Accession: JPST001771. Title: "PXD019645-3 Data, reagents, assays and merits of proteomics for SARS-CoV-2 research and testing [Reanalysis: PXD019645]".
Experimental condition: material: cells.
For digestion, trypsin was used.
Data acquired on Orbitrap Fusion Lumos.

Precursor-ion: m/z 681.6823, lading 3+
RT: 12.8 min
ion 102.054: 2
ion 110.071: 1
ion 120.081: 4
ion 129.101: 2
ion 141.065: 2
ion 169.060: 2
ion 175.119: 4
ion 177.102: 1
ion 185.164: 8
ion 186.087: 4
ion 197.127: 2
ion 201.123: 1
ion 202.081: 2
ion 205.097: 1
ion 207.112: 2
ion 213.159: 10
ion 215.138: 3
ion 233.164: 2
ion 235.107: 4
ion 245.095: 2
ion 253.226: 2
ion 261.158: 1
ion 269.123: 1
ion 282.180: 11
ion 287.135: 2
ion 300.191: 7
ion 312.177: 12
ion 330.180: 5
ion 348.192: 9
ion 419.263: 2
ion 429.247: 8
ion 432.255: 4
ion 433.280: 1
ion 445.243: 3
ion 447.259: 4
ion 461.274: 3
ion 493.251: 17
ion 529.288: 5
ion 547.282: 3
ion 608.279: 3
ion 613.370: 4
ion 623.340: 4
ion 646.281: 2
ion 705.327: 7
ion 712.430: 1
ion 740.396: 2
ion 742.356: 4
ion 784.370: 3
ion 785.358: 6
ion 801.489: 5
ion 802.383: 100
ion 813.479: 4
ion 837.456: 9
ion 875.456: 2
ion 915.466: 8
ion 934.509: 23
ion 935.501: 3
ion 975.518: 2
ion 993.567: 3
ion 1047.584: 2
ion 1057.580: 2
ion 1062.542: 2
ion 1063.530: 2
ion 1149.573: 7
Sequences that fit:
1. ANTMSNYTLLPPSLLDHR (prob. 0.90)
Mods: none; Chemical formula: C89H143N25O28S; Precursor error: -0.2 ppm; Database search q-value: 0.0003; Neutral mass: 2042.025 Da; Order not fixed by the main ion series: A1-N2, M4-L9, P12-D16
Identified fragments: 110.071 H immonium | 169.060 b2-NH3 | 175.119 y1 | 186.087 b2 | 205.097 y3-H2O++ | 269.123 b3-H2O | 287.135 b3 | 312.177 y2 | 837.456 y7 | 934.509 y8 | 1047.584 y9